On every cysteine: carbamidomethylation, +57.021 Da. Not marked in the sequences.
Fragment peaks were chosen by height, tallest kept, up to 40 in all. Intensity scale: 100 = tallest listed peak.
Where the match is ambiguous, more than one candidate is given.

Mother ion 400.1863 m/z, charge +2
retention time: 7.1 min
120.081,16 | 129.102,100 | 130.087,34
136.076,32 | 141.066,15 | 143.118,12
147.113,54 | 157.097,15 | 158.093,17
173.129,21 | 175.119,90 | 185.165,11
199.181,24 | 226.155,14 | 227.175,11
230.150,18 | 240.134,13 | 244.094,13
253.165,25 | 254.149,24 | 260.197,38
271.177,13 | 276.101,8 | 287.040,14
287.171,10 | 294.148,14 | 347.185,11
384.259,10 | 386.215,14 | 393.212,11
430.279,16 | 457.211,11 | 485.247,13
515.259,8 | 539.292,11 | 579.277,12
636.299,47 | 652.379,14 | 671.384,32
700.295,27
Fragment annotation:
- y1, 147.113
- y2, 294.148
- y3, 457.211
- y6, 700.295
- b2, 157.097
- y1-NH3, 130.087
- y2-CH4SO, 230.150
- y3-CH4SO, 393.212
- y5-CH4SO, 579.277
- y6-CH4SO, 636.299
- a2, 129.102
- GAD internal, 244.094
- imm(Y), 136.076
Matches:
#1 VGADYM[Oxidation]K: secure
Mods: oxidation on M6
Precursor mass error: -0.2 ppm
Explained intensity: 44%
Observed mass: 798.358 Da

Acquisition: Experimental condition: organism: Clostridium kluyveri-dominated enrichment culture; material: cell pellet; medium: mineral medium. Protease: trypsin. The mass spectrometer used was Q Exactive, with HCD as the fragmentation method.